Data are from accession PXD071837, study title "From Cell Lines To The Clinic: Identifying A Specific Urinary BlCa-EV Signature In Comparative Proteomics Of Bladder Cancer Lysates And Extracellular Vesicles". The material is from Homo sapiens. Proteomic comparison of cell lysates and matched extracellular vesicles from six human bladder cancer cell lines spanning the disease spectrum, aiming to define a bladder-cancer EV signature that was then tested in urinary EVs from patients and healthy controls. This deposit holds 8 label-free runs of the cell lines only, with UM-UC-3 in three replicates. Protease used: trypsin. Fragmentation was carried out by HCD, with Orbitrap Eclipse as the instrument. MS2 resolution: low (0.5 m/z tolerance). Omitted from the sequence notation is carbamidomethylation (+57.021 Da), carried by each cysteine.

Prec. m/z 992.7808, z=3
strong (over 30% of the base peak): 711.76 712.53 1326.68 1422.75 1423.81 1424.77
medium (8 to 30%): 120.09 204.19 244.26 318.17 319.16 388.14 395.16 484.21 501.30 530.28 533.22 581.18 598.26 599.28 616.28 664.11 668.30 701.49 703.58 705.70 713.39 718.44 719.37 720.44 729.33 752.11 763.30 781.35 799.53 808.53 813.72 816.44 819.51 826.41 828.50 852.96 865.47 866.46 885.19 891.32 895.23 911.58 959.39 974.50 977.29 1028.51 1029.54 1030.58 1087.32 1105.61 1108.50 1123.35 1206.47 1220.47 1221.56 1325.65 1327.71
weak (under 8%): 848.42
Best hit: SGENLDLSCFTESNPPAEYFWTINGK - 0.99
Mods: only the fixed ones
Chemical formula: C132H190N32O45S
Precursor error: -2.6 ppm
Intensity explained: 34%
Bonds covered: 13 of 25
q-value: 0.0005
Source protein: Pregnancy-specific beta-1-glycoprotein 9 (PSG9, Q00887)
Protein positions: 346-371
Neutral mass: 2975.321 Da
Interpreted peaks:
* 120.09 = F immonium
* 204.19 = y2
* 318.17 = y3
* 388.14 = b4
* 484.21 = b5-NH3
* 501.30 = b5
* 598.26 = b6-H2O
* 599.28 = b6-NH3
* 616.28 = b6
* 711.76 = b13-H2O^2+ or y12^2+
* 718.44 = y6
* 729.33 = b7
* 816.44 = b8
* 826.41 = b15^2+
* 848.42 = y7-NH3
* 865.47 = y7
* 959.39 = b9-NH3
* 1028.51 = y8
* 1029.54 = y8 isotope
* 1123.35 = b10
* 1206.47 = b11-H2O
* 1325.65 = y11
* 1422.75 = y12